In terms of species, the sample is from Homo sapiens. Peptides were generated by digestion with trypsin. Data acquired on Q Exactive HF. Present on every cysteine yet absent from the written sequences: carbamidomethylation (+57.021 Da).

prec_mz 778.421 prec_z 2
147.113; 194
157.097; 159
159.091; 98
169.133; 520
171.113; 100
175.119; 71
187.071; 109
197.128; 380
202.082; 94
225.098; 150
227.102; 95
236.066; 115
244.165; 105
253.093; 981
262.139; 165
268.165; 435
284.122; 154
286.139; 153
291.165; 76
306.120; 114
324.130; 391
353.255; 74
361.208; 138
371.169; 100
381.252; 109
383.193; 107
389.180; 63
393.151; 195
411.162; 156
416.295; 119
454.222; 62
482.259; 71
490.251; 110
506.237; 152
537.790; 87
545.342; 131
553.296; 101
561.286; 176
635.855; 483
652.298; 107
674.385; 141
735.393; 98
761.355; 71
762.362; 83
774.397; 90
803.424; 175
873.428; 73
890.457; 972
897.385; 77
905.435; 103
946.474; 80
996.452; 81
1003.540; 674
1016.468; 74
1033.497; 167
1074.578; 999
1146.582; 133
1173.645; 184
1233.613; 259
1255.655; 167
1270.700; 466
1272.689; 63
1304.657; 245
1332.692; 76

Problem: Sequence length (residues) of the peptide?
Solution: It has 14 residues.

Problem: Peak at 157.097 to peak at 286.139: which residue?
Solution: The peaks are 129.042 apart, matching glutamate (E) with residue mass 129.043.

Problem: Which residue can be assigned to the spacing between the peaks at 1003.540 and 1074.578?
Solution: Difference 71.038, in line with alanine (A) (residue mass 71.037).

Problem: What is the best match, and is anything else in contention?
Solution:
1) VGEPVALSEEERLK 0.99

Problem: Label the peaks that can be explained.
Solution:
mz,ion
147.113,y1
416.295,y3
545.342,y4
674.385,y5
803.424,y6
890.457,y7
1003.540,y8
1074.578,y9
537.790,y9 2+
1173.645,y10
1270.700,y11
635.855,y11 2+
157.097,b2
286.139,b3
383.193,b4
482.259,b5
553.296,b6
873.428,y7-NH3
169.133,internal PV-CO
171.113,internal VA
187.071,internal GE
197.128,internal PV
227.102,internal EP
268.165,internal PVA
284.122,internal GEP
381.252,internal PVAL

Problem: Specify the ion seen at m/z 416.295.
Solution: m/z 416.295 is due to y3, that is, the last 3 residues (RLK), charge 1+.

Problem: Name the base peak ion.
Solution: The ion y9 gives the peak at m/z 1074.578; it corresponds to the last 9 residues (ALSEEERLK), charge 1+.

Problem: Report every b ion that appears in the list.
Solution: b2, b3, b4, b5 and b6.